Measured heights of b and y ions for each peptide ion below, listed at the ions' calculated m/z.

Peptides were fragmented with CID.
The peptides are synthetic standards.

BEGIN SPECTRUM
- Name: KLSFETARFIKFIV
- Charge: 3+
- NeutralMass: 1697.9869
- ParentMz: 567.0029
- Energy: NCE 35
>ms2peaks
785.953 (100.0) "y13(2+)";
729.411 (95.2) "y12(2+)";
661.385 (42.6) "b11(2+)";
734.919 (25.8) "b12(2+)";
597.338 (19.6) "b10(2+)";
791.461 (11.8) "b13(2+)";
547.840 (11.0) "y9(2+)";
389.211 (9.0) "b7(2+)";
685.895 (8.8) "y11(2+)";
605.329 (7.4) "b5";
777.414 (5.1) "b7";
231.170 (4.4) "y2";
540.795 (4.2) "b9(2+)";
467.261 (3.7) "b8(2+)";
1193.668 (3.1) "b10";
1080.584 (3.1) "b9";
506.334 (3.0) "y4";
706.377 (2.8) "b6";
476.287 (2.2) "b4";
612.361 (2.1) "y10(2+)";
242.186 (1.9) "b2";
497.316 (1.8) "y8(2+)";
378.239 (1.3) "y3";
993.624 (1.1) "y8";
766.486 (1.1) "y6";
619.418 (1.0) "y5";
329.218 (0.7) "b3";
1094.672 (0.5) "y9";
922.587 (0.4) "y7";
933.515 (0.2) "b8";
310.213 (0.2) "y5(2+)";
1370.783 (0.1) "y11";
1223.715 (0.1) "y10";
303.168 (0.1) "b5(2+)";
1468.831 (0.1) "b12"
END SPECTRUM

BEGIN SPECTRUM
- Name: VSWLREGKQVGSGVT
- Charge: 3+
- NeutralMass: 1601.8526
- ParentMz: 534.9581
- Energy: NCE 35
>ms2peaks
742.404 (100.0) "b14(2+)";
708.883 (15.6) "y13(2+)";
692.870 (11.8) "b13(2+)";
486.271 (10.2) "b4";
752.399 (3.9) "y14(2+)";
592.333 (2.9) "b10(2+)";
615.844 (2.0) "y12(2+)";
664.359 (1.9) "b12(2+)";
187.108 (0.9) "b2";
559.302 (0.7) "y11(2+)";
771.415 (0.6) "b6";
642.372 (0.6) "b5";
828.436 (0.6) "b7";
420.209 (0.5) "y5";
620.844 (0.4) "b11(2+)";
478.769 (0.4) "b8(2+)";
219.134 (0.3) "y2";
373.187 (0.3) "b3";
481.251 (0.2) "y10(2+)";
542.799 (0.2) "b9(2+)";
386.211 (0.2) "b6(2+)";
956.531 (0.2) "b8";
321.690 (0.2) "b5(2+)";
363.187 (0.2) "y4";
414.722 (0.1) "b7(2+)";
276.155 (0.1) "y3";
775.431 (0.1) "y8";
832.452 (0.1) "y9";
388.219 (0.1) "y8(2+)";
961.495 (0.1) "y10";
647.336 (0.1) "y7";
1183.658 (0.1) "b10";
1084.590 (0.1) "b9"
END SPECTRUM

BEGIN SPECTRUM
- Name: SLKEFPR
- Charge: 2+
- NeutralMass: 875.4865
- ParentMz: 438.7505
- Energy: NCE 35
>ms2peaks
338.692 (100.0) "y5(2+)";
548.283 (85.3) "y4";
676.378 (48.2) "y5";
419.240 (38.9) "y3";
458.261 (14.1) "b4";
395.235 (10.8) "y6(2+)";
272.172 (8.6) "y2";
201.123 (6.4) "b2";
605.329 (3.9) "b5";
329.218 (3.6) "b3";
175.119 (2.8) "y1";
702.382 (0.9) "b6";
351.695 (0.1) "b6(2+)";
789.462 (0.1) "y6";
303.168 (0.1) "b5(2+)";
229.634 (0.1) "b4(2+)"
END SPECTRUM

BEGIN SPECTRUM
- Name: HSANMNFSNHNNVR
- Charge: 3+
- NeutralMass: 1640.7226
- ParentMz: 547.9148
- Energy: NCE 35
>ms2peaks
752.839 (100.0) "y13(2+)";
753.375 (100.0) "y6";
709.323 (37.4) "y12(2+)";
502.206 (22.3) "b9(2+)";
502.273 (22.3) "y4";
673.805 (20.3) "y11(2+)";
639.332 (17.7) "y5";
320.170 (12.3) "y5(2+)";
655.262 (10.0) "b6";
840.407 (9.7) "y7";
734.313 (8.7) "b13(2+)";
420.707 (8.4) "y7(2+)";
494.241 (7.9) "y8(2+)";
684.779 (7.2) "b12(2+)";
377.191 (5.8) "y6(2+)";
388.230 (5.2) "y3";
225.098 (5.1) "b2";
541.219 (4.6) "b5";
175.119 (4.3) "y1";
401.669 (4.1) "b7(2+)";
802.330 (4.0) "b7";
410.178 (4.0) "b4";
274.187 (3.5) "y2";
1003.405 (3.4) "b9";
570.736 (3.4) "b10(2+)";
987.476 (3.2) "y8";
616.783 (3.1) "y10(2+)";
889.362 (2.2) "b8";
627.757 (2.1) "b11(2+)";
328.134 (1.8) "b6(2+)";
445.185 (1.5) "b8(2+)";
296.135 (1.5) "b3";
1101.518 (1.3) "y9";
1232.559 (0.5) "y10";
551.263 (0.5) "y9(2+)";
271.113 (0.2) "b5(2+)"
END SPECTRUM

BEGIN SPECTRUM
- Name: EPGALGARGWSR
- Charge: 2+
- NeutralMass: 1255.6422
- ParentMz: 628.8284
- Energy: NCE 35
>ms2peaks
564.307 (100.0) "y11(2+)";
515.781 (4.2) "y10(2+)";
505.252 (2.0) "y4";
1082.538 (1.3) "b11";
752.405 (0.6) "b8";
487.270 (0.5) "y9(2+)";
789.411 (0.4) "y7";
262.151 (0.4) "y2";
448.230 (0.4) "y3";
395.209 (0.4) "y7(2+)";
902.495 (0.3) "y8";
995.506 (0.3) "b10";
809.426 (0.2) "b9";
541.773 (0.2) "b11(2+)";
468.245 (0.2) "b5";
661.353 (0.2) "y5";
498.257 (0.1) "b10(2+)";
1030.554 (0.1) "y10";
355.161 (0.1) "b4";
227.103 (0.1) "b2";
732.390 (0.1) "y6";
366.699 (0.1) "y6(2+)";
284.124 (0.1) "b3";
1127.607 (0.1) "y11";
405.217 (0.1) "b9(2+)";
175.119 (0.1) "y1";
973.533 (0.1) "y9"
END SPECTRUM

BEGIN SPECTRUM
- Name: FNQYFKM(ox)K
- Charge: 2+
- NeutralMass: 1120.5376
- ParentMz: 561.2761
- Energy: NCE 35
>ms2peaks
732.375 (100.0) "y5";
553.241 (93.3) "b4";
422.243 (86.2) "y3";
487.742 (82.2) "y7(2+)";
488.223 (82.2) "b7(2+)";
860.433 (70.8) "y6";
262.119 (49.3) "b2";
294.148 (39.7) "y2";
390.177 (37.1) "b3";
569.312 (36.8) "y4";
430.720 (29.3) "y6(2+)";
975.439 (24.5) "b7";
700.309 (23.1) "b5";
828.404 (11.5) "b6";
974.476 (4.2) "y7";
414.706 (0.6) "b6(2+)";
285.159 (0.4) "y4(2+)"
END SPECTRUM

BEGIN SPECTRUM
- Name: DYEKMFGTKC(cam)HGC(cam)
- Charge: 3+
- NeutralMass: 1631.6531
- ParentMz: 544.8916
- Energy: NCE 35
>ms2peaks
677.789 (100.0) "y11(2+)";
699.302 (48.2) "b11(2+)";
727.813 (43.8) "b12(2+)";
533.159 (40.3) "y4";
613.267 (33.4) "y10(2+)";
236.070 (14.2) "y2";
661.254 (14.1) "y5";
179.048 (11.7) "y1";
667.276 (10.2) "b5";
549.220 (9.7) "y9(2+)";
279.098 (9.4) "b2";
819.324 (8.0) "y7";
410.165 (7.3) "y7(2+)";
483.700 (6.6) "y8(2+)";
373.129 (5.0) "y3";
966.392 (4.9) "y8";
408.140 (4.4) "b3";
759.320 (4.1) "y12(2+)";
486.710 (4.1) "b8(2+)";
536.235 (3.9) "b4";
814.344 (3.7) "b6";
381.655 (3.6) "y6(2+)";
762.302 (3.3) "y6";
1097.432 (2.7) "y9";
331.131 (2.7) "y5(2+)";
972.413 (1.9) "b8";
871.365 (1.7) "b7";
436.186 (0.7) "b7(2+)";
187.068 (0.5) "y3(2+)";
267.083 (0.4) "y4(2+)";
1100.508 (0.3) "b9";
334.141 (0.1) "b5(2+)";
1260.539 (0.1) "b10";
1225.527 (0.1) "y10"
END SPECTRUM

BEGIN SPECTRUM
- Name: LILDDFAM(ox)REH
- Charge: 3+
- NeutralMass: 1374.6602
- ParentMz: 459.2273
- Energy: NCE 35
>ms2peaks
575.253 (100.0) "y9(2+)";
227.175 (10.5) "b2";
631.795 (9.1) "y10(2+)";
518.711 (8.9) "y8(2+)";
403.684 (2.4) "y6(2+)";
340.259 (0.7) "b3";
570.313 (0.5) "b5";
156.077 (0.3) "y1";
610.803 (0.3) "b10(2+)";
659.293 (0.3) "y5";
441.220 (0.3) "y3";
588.256 (0.2) "y4";
330.150 (0.2) "y5(2+)";
806.361 (0.1) "y6";
717.382 (0.1) "b6";
294.632 (0.1) "y4(2+)";
546.281 (0.1) "b9(2+)";
788.419 (0.1) "b7";
285.119 (0.1) "y2";
921.388 (0.1) "y7"
END SPECTRUM

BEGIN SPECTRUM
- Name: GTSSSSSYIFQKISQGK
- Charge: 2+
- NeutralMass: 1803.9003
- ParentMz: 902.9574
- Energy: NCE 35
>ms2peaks
870.384 (100.0) "b9";
935.531 (10.7) "y8";
874.447 (7.4) "y16(2+)";
1048.615 (7.1) "y9";
823.923 (6.3) "y15(2+)";
829.905 (5.8) "b16(2+)";
1386.690 (5.6) "b13";
780.407 (5.2) "y14(2+)";
660.404 (4.6) "y6";
1211.678 (4.4) "y10";
419.225 (4.3) "y4";
788.462 (4.3) "y7";
1298.710 (3.5) "y11";
693.375 (3.0) "y12(2+)";
693.849 (3.0) "b13(2+)";
1385.742 (2.4) "y12";
736.891 (2.3) "y13(2+)";
532.309 (2.2) "y5";
757.300 (2.2) "b8";
737.365 (2.1) "b14(2+)";
1601.781 (2.0) "b15";
1473.722 (1.9) "b14";
801.394 (1.7) "b15(2+)";
1145.511 (1.7) "b11";
1472.774 (1.7) "y13";
1273.606 (1.4) "b12";
649.859 (1.3) "y11(2+)";
1017.452 (1.0) "b10";
606.343 (0.8) "y10(2+)";
637.307 (0.8) "b12(2+)";
468.269 (0.8) "y8(2+)";
1658.802 (0.7) "b16";
420.173 (0.7) "b5";
507.205 (0.6) "b6";
524.811 (0.6) "y9(2+)";
332.193 (0.5) "y3";
1559.806 (0.4) "y14";
333.140 (0.3) "b4";
594.237 (0.3) "b7";
1646.838 (0.2) "y15"
END SPECTRUM

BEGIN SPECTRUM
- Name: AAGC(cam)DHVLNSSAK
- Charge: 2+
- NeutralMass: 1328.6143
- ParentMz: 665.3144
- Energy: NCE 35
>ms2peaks
594.277 (100.0) "y11(2+)";
619.341 (66.0) "y6";
855.468 (45.4) "y8";
629.796 (42.3) "y12(2+)";
711.288 (41.1) "b7";
718.409 (32.5) "y7";
506.257 (29.6) "y5";
824.372 (26.3) "b8";
970.495 (26.1) "y9";
612.219 (26.0) "b6";
565.767 (24.2) "y10(2+)";
1183.516 (17.6) "b12";
938.415 (16.8) "b9";
392.214 (13.0) "y4";
475.161 (9.8) "b5";
428.238 (8.3) "y8(2+)";
1025.447 (7.8) "b10";
1187.547 (6.9) "y11";
1112.479 (6.4) "b11";
305.182 (6.1) "y3";
1130.526 (3.9) "y10";
218.150 (3.9) "y2";
360.134 (3.6) "b4";
556.743 (3.6) "b11(2+)";
485.751 (3.4) "y9(2+)";
513.227 (1.8) "b10(2+)";
356.148 (1.3) "b7(2+)";
200.103 (1.2) "b3";
412.690 (0.3) "b8(2+)";
1258.584 (0.2) "y12";
310.174 (0.2) "y6(2+)"
END SPECTRUM

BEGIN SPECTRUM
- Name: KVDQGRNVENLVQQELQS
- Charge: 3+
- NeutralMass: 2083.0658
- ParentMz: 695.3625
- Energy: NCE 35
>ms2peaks
925.990 (100.0) "b16(2+)";
676.868 (93.8) "b12(2+)";
869.448 (66.7) "b15(2+)";
740.897 (22.6) "b13(2+)";
627.333 (17.9) "b11(2+)";
804.926 (14.5) "b14(2+)";
978.493 (10.5) "y17(2+)";
990.019 (10.1) "b17(2+)";
604.294 (6.5) "y5";
570.791 (6.2) "b10(2+)";
871.445 (5.6) "y15(2+)";
807.416 (5.4) "y14(2+)";
732.352 (4.4) "y6";
513.770 (4.0) "b9(2+)";
798.422 (3.5) "b7";
1058.548 (3.5) "y9";
831.421 (3.5) "y7";
528.278 (3.3) "b5";
234.108 (3.2) "y2";
476.235 (2.9) "y4";
347.193 (2.7) "y3";
343.198 (2.7) "b3";
944.505 (2.4) "y8";
1026.533 (1.9) "b9";
471.256 (1.8) "b4";
449.249 (1.6) "b8(2+)";
228.171 (1.2) "b2";
236.132 (0.6) "b4(2+)";
1187.590 (0.5) "y10";
1253.660 (0.4) "b11";
1140.576 (0.4) "b10";
1352.728 (0.1) "b12";
1400.702 (0.1) "y12"
END SPECTRUM

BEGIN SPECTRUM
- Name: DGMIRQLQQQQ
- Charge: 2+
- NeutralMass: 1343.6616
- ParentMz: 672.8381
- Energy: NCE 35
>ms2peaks
942.483 (100.0) "b8";
599.803 (75.7) "b10(2+)";
814.424 (72.0) "b7";
1198.600 (57.7) "b10";
1070.541 (53.6) "b9";
644.336 (32.1) "y5";
573.281 (30.7) "b5";
928.496 (28.4) "y7";
531.252 (26.0) "y4";
615.325 (22.9) "y10(2+)";
772.395 (22.4) "y6";
403.194 (21.6) "y3";
275.135 (18.2) "y2";
417.180 (17.9) "b4";
701.340 (12.4) "b6";
535.774 (12.2) "b9(2+)";
521.294 (9.1) "y8(2+)";
304.096 (8.8) "b3";
1041.580 (7.7) "y8";
287.144 (1.4) "b5(2+)";
351.174 (1.2) "b6(2+)";
1229.642 (0.1) "y10"
END SPECTRUM